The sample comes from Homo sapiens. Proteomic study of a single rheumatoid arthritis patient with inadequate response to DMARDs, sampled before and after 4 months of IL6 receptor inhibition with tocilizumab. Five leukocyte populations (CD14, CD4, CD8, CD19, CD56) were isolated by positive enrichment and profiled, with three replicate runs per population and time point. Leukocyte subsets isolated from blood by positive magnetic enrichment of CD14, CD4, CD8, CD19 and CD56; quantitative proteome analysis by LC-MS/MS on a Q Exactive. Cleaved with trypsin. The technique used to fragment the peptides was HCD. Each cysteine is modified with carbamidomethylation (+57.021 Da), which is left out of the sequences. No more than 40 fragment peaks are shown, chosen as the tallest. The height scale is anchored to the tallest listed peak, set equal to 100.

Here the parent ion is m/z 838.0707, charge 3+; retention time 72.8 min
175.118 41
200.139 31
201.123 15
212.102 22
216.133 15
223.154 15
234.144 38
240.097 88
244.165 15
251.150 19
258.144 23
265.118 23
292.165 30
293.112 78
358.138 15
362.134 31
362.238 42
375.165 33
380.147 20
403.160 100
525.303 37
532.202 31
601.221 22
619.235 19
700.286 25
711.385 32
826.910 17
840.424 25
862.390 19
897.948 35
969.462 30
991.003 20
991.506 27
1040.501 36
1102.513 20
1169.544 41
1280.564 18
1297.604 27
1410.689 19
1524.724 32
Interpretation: [-17.0265]-QQYESVAAKNLQEAEEWYKSK
Confidence in the match: 99%
Molecular formula: C112H166N28O38 | Error: -0.6 ppm | Intensity explained: 85% | Cleavages seen: 17 of 20 | Precursor neutral mass: 2511.190 Da | Residues the ladder does not order: Q1-Q2, S20-K21
Assigned peaks:
mz,ion
234.144,y(2)
362.238,y(3)
525.303,y(4)
711.385,y(5)
840.424,y(6)
969.462,y(7)
1040.501,y(8)
1169.544,y(9)
1297.604,y(10)
1410.689,y(11)
1524.724,y(12)
826.910,y(13)^2
897.948,y(15)^2
991.003,y(17)^2
240.097,b(2)
403.160,b(3)
532.202,b(4)
619.235,b(5)
1102.513,b(10)
216.133,y(2)-18
1280.564,y(10)-17
601.221,b(5)-18
700.286,b(6)-18
212.102,a(2)
375.165,a(3)
200.139,int(AK)
258.144,int(SVA)
265.118,int(YE-28)
292.165,int(YK)
293.112,int(YE)
991.506,y(17)^2 isotope